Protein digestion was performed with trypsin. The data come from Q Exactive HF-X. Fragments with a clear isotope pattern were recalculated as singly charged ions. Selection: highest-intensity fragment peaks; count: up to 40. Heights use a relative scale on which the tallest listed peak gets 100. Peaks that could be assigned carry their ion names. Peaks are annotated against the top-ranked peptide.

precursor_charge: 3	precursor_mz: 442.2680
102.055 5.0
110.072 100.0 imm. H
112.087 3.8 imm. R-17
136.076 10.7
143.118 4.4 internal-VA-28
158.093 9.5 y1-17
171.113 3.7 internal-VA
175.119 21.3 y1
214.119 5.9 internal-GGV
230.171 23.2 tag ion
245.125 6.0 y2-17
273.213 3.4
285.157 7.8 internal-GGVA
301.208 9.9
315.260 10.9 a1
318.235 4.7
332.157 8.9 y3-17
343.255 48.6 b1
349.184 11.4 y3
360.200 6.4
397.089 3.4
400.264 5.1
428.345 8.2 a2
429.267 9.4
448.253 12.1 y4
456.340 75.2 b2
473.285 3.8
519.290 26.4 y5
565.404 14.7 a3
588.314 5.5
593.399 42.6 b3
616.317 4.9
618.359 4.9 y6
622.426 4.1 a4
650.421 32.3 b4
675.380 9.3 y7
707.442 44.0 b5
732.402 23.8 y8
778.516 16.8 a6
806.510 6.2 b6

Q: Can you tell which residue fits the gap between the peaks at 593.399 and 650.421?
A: For a gap of 57.022, the match is glycine (G), with residue mass 57.021.

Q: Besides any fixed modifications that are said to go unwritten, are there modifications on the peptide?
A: Yes. Modification list: a TMT 6/10/11-plex tag on the N-terminus.

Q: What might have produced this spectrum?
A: (tmt)-LLHGGVAVSSR, 0.99